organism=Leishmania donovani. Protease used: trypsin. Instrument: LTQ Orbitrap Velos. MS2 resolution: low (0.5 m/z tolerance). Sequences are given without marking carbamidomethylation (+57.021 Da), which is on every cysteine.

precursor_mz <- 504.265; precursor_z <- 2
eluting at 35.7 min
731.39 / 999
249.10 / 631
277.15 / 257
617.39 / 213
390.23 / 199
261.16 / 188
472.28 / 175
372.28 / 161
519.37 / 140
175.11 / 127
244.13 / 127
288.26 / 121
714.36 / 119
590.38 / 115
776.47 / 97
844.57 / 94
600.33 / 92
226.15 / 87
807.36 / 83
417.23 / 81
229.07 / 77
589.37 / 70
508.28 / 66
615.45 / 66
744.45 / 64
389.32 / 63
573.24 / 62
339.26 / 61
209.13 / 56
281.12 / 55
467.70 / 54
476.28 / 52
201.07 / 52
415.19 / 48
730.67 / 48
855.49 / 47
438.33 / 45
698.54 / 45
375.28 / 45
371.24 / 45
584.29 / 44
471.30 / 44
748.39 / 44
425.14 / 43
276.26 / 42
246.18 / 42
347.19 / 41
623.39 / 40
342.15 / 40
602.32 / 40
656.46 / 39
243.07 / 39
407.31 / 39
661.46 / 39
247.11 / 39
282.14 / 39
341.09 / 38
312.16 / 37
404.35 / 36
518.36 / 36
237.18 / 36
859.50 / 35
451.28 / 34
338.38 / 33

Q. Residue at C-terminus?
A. Lysine, written K.

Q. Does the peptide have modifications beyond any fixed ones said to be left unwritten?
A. None.

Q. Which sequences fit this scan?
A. YLNQVENK [high]

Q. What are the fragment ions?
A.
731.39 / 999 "y6"
249.10 / 631 "a2"
277.15 / 257 "b2"
617.39 / 213 "y5"
390.23 / 199 "y3"
261.16 / 188 "y2"
472.28 / 175 "y4-NH3"
372.28 / 161 "y3-H2O"
519.37 / 140 "b4"
175.11 / 127 "n/a"
244.13 / 127 "y2-NH3"
288.26 / 121 "n/a"
714.36 / 119 "y6-NH3"
590.38 / 115 "a5"
776.47 / 97 "n/a"
844.57 / 94 "y7"
600.33 / 92 "b5-H2O or y5-NH3"
226.15 / 87 "n/a"
807.36 / 83 "n/a"
417.23 / 81 "n/a"
229.07 / 77 "n/a"
589.37 / 70 "n/a"
508.28 / 66 "n/a"
615.45 / 66 "n/a"
744.45 / 64 "n/a"
389.32 / 63 "n/a"
573.24 / 62 "n/a"
339.26 / 61 "n/a"
209.13 / 56 "n/a"
281.12 / 55 "n/a"
467.70 / 54 "n/a"
476.28 / 52 "n/a"
201.07 / 52 "n/a"
415.19 / 48 "n/a"
730.67 / 48 "n/a"
855.49 / 47 "n/a"
438.33 / 45 "n/a"
698.54 / 45 "n/a"
375.28 / 45 "n/a"
371.24 / 45 "n/a"
584.29 / 44 "n/a"
471.30 / 44 "y4-H2O"
748.39 / 44 "n/a"
425.14 / 43 "n/a"
276.26 / 42 "n/a"
246.18 / 42 "n/a"
347.19 / 41 "n/a"
623.39 / 40 "n/a"
342.15 / 40 "n/a"
602.32 / 40 "n/a"
656.46 / 39 "n/a"
243.07 / 39 "n/a"
407.31 / 39 "n/a"
661.46 / 39 "n/a"
247.11 / 39 "n/a"
282.14 / 39 "n/a"
341.09 / 38 "n/a"
312.16 / 37 "n/a"
404.35 / 36 "n/a"
518.36 / 36 "n/a"
237.18 / 36 "n/a"
859.50 / 35 "n/a"
451.28 / 34 "n/a"
338.38 / 33 "n/a"

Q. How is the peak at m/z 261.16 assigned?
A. The m/z 261.16 peak is y2, meaning the last 2 residues (NK), charge 1+.

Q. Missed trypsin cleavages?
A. It has none.

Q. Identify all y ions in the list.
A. y2, y3, y5, y6 and y7.

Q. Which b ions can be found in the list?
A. b2 and b4.